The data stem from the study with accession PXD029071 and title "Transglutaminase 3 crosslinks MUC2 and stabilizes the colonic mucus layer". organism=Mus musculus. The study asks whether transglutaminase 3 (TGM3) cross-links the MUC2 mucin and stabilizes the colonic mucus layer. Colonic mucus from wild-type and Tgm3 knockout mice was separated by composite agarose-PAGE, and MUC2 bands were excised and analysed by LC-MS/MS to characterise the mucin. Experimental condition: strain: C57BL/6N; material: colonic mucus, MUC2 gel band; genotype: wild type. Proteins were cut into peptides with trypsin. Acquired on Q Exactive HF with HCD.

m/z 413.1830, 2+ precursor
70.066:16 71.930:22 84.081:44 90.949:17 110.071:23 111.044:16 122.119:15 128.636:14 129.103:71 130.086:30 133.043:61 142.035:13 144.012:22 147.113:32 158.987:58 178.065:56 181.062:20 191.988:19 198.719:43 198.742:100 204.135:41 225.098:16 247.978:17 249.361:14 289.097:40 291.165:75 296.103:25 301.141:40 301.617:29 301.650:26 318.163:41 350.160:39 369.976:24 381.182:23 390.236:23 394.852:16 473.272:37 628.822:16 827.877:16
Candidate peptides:
- C[Carbamidomethyl]QM[Oxidation]VSGK | high, 99%
Modifications: carbamidomethylation on C1 and oxidation on M3 | Molecular formula: C31H56N10O12S2 | Calculated monoisotopic mass: 824.3521 Da | Error: -0.7 ppm | Explained intensity: 36% | Cleavages seen: 5 of 6 | Observed mass: 824.351 Da
Fragment ions:
147.113,y1 +K
204.135,y2 +G
291.165,y3 +S
390.236,y4 +V
289.097,b2 +C[Carbamidomethyl]Q
129.103,y1-H2O
130.086,y1-NH3
473.272,y5-CH4SO
133.043,a1
84.081,immonium K-NH3